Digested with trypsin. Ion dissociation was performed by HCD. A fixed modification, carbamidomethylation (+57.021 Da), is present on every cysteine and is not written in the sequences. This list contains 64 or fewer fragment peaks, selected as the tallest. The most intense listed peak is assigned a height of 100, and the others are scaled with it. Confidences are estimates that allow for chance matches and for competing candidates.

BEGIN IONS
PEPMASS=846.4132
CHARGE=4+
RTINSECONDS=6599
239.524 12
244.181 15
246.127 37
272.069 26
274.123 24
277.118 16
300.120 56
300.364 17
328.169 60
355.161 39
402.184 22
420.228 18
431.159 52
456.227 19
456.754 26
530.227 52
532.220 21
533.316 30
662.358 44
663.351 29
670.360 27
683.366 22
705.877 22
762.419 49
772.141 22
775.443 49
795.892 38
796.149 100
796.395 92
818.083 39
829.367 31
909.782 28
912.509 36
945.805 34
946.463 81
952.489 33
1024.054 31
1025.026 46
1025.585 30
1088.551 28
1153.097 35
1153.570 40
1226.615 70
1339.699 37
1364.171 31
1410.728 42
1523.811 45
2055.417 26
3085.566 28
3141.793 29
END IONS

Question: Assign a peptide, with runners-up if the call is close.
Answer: SDPMVQCIFEESGEHIIAGAGELHLEICLK, 0.99

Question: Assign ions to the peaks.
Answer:
ion	m/z
y3 +CLK	420.228
y4 +I	533.316
y5 +E	662.358
y6 +L	775.443
y7 +H	912.509
y7^2	456.754
y8 +L	1025.585
y12	1339.699
y12^2	670.360
y13 +A	1410.728
y13^2	705.877
y14 +I	1523.811
y14^2	762.419
y19^2	1024.054
y20^2 +E	1088.551
y21^2 +E	1153.097
y22^2 +F	1226.615
y22^3	818.083
y28^4	795.892
b3 +SDP	300.120
b4 +M	431.159
b5 +V	530.227
int CI-28	246.127
int CI	274.123
int FE	277.118
int PMV	328.169
int QCI	402.184
int PMVQ	456.227
y28^4 M+1	796.149
y28^4 M+2	796.395